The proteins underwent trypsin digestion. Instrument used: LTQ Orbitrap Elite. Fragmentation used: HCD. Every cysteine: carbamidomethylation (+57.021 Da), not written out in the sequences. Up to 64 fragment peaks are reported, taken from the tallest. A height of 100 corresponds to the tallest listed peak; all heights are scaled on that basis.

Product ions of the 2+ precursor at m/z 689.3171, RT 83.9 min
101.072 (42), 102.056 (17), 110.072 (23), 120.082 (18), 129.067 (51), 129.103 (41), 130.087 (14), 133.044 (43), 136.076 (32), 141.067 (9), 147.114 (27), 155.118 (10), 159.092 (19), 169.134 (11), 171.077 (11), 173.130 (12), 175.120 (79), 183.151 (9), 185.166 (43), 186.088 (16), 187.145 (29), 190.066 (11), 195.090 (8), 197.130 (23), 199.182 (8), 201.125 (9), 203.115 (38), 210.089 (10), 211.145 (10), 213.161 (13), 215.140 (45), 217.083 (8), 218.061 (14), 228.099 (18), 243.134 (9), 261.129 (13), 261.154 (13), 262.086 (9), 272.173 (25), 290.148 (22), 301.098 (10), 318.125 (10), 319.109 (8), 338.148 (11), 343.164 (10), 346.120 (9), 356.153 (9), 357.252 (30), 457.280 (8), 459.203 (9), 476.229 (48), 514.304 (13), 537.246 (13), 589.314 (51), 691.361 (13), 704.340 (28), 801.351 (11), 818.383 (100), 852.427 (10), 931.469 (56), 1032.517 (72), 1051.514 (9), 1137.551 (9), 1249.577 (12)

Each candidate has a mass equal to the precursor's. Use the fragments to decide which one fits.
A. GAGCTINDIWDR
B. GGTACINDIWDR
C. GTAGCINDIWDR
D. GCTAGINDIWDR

GAGCTINDIWDR, choice A. How many b and y ions does each candidate match? 12 for A, 7 for B, 7 for C and 9 for D.

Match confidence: 0.99
Assignments: a2 at 101.072, b2 at 129.067, imm(C(cam)) at 133.044, imm(W) at 159.092, y1 at 175.120, b3 at 186.088, internal-TI-28 at 187.145, internal-GC-28 at 190.066, internal-TI-18 at 197.130, internal-TI at 215.140, internal-GC at 218.061, internal-CT at 262.086, y2 at 290.148, internal-GCT-18 at 301.098, a4 at 318.125, internal-GCT at 319.109, internal-IND at 343.164, b4 at 346.120, y3-17 at 459.203, y3 at 476.229, y4 at 589.314, y5 at 704.340, y6-17 at 801.351, y6 at 818.383, y7 at 931.469, y8 at 1032.517, y10 at 1249.577